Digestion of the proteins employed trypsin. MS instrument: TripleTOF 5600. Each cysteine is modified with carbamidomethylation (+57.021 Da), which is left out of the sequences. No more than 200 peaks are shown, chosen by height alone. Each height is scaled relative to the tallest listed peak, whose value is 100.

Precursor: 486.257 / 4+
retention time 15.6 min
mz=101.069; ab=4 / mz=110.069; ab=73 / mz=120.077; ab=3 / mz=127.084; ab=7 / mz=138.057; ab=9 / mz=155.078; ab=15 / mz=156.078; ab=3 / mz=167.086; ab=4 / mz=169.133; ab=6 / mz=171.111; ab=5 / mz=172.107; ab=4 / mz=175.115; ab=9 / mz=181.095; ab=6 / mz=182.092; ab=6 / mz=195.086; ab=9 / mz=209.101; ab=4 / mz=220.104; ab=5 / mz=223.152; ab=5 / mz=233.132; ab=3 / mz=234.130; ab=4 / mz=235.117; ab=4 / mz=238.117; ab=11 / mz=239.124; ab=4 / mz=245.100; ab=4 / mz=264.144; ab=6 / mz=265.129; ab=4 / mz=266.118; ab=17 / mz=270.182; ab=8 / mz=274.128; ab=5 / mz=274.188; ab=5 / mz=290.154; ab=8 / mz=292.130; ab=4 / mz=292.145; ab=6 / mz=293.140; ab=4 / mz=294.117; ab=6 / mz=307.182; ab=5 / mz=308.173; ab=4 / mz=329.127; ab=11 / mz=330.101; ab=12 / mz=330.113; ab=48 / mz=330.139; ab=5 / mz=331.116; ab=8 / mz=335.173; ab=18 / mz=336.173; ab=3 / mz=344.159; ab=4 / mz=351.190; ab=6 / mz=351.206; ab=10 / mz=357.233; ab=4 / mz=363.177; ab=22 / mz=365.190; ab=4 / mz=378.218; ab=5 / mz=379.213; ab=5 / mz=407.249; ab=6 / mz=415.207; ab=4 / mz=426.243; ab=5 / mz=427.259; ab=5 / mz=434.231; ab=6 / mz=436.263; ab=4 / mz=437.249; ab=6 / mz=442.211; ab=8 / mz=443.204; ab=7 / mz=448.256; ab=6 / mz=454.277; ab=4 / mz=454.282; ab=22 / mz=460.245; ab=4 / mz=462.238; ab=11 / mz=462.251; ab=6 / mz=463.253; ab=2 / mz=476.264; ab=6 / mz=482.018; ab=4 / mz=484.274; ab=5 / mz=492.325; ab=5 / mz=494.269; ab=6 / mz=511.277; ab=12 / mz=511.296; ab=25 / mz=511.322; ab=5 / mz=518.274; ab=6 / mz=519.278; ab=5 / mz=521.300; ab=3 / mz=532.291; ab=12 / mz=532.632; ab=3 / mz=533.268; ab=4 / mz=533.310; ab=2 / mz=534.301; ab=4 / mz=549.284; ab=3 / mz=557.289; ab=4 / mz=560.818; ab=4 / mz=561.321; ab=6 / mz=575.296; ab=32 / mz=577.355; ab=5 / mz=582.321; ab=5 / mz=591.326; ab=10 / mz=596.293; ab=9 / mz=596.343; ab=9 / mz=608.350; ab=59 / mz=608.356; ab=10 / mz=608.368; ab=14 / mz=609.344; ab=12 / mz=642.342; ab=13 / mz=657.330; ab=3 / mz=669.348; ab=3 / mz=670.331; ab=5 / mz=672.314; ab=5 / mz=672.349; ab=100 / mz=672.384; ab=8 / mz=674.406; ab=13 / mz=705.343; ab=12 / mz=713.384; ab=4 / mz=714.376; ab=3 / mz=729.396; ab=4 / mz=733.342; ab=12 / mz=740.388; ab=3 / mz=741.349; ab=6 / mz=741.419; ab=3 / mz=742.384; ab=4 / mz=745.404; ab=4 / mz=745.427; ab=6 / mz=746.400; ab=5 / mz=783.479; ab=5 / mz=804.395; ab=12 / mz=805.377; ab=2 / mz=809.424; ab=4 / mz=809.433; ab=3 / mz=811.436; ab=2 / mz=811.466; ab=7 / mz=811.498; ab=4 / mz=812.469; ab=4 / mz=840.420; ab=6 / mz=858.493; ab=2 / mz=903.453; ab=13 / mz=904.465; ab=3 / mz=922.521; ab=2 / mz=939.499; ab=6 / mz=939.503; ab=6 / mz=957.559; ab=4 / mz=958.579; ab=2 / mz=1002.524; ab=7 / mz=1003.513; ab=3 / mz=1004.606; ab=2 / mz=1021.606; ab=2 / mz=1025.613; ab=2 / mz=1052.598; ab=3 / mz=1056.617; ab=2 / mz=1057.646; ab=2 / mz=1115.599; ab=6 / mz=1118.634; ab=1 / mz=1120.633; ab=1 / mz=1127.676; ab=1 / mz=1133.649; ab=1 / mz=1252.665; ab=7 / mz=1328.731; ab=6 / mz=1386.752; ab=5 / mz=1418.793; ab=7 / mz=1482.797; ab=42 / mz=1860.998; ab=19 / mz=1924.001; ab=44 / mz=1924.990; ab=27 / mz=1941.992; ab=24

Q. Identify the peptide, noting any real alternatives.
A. QAM(ox)LPGHAVVLHPGPM(ox)VR - 99%

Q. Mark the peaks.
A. 101.069 = a1 | 110.069 = immonium H | 172.107 = a2 | 182.092 = b2-H2O | 270.182 = AVV internal | 274.188 = y2 | 308.173 = y8+++ | 329.127 = b3-H2O | 330.113 = b3-NH3 | 331.116 = b3-NH3 iso1 | 363.177 = PGHA internal | 442.211 = b4-H2O | 443.204 = b4-NH3 | 454.277 = y4-CH4SO | 511.277 = y9++ | 511.296 = y5-CH4SO | 518.274 = y4 | 519.278 = y4 iso1 | 532.632 = y15+++ | 560.818 = y10++ | 575.296 = y5 | 596.293 = b6-H2O | 596.343 = y11++ | 608.350 = y6-CH4SO | 672.349 = y6 | 733.342 = b7-H2O | 745.404 = y7-CH4SO | 804.395 = b8-H2O | 805.377 = b8-NH3 | 858.493 = y8-CH4SO | 903.453 = b9-H2O | 957.559 = y9-CH4SO | 1002.524 = b10-H2O | 1003.513 = b10-NH3 | 1115.599 = b11-H2O | 1120.633 = y10 | 1252.665 = b12-H2O | 1328.731 = y12 | 1418.793 = y14-CH4SO | 1482.797 = y14